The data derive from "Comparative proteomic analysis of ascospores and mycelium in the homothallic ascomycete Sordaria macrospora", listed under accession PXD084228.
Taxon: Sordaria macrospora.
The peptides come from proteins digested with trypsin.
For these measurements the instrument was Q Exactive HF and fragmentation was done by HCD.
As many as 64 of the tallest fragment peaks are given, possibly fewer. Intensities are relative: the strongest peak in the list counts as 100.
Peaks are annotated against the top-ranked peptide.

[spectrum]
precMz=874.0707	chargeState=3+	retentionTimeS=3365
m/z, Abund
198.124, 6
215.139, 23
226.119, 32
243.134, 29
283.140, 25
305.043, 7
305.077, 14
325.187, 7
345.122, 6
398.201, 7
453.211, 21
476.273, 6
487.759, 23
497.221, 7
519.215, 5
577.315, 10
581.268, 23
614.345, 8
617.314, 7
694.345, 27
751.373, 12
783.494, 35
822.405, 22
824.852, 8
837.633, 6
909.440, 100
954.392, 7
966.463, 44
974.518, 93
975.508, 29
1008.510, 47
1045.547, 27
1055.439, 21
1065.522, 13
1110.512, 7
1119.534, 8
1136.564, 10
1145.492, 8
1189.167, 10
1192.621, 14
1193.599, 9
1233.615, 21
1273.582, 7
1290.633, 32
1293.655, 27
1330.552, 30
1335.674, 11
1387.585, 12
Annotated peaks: y7 at 909.440 | y8 at 1008.510 | y11 at 1290.633 | int. PQ at 226.119 | b11 at 1330.552 | y5 at 694.345 | int. QGP at 283.140 | y4 at 581.268 | y6 at 822.405 | y10 at 1233.615 | b9 at 1055.439 | y3 at 453.211 | b12 at 1387.585 | y9 at 1136.564 | y9-NH3 at 1119.534 | b8 at 954.392 | y10++ at 617.314 | int. PQV at 325.187 | int. PQ-CO at 198.124 | b9-H2O++ at 519.215
Possible sequences:
  VGDPFH(cam)DETFQGPQVSQLQYDR (less likely, 25%)
  VGDPFHD(cam)ETFQGPQVSQLQYDR (less likely, 15%)
  VGD(cam)PFHDETFQGPQVSQLQYDR (less likely, 10%)
  VGDPFHDE(cam)TFQGPQVSQLQYDR (less likely, 10%)
  none of these (about even, 40%)
Measured neutral mass: 2619.190 Da